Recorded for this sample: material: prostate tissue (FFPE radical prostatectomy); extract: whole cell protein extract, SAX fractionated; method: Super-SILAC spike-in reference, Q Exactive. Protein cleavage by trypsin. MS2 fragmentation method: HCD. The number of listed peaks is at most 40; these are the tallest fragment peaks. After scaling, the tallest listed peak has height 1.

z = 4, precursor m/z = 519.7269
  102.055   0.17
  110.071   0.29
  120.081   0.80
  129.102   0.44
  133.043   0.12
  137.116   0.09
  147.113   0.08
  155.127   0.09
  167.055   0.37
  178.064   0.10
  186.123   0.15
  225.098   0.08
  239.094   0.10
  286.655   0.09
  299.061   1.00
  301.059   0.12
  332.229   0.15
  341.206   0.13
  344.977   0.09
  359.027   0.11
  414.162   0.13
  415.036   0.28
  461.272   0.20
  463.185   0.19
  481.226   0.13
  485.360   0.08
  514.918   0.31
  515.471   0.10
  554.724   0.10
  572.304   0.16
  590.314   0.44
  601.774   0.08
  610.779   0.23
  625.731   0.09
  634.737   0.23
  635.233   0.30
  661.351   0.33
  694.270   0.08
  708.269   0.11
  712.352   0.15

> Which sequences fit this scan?
C[Carbamidomethyl]C[Carbamidomethyl]KADDKETC[Carbamidomethyl]FAEEGKK 99%

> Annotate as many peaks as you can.
y1 +K at 147.113; y3 +GK at 332.229; y4 +E at 461.272; y5 +E at 590.314; y6 +A at 661.351; y12+++ at 481.226; b5 at 635.233; b9++ at 554.724; b10++ +C[Carbamidomethyl] at 634.737; b11++ +F at 708.269; y1-H2O at 129.102; y5-H2O at 572.304; y5-H2O++ at 286.655; b10-H2O++ at 625.731; a1 at 133.043; p-NH3++++ at 515.471; int. GK at 186.123; imm E at 102.055; imm F at 120.081

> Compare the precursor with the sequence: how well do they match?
+1.3 ppm, based on a calculated m/z of 519.7262.

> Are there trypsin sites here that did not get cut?
Yes, 3: after K3, K7 and K16.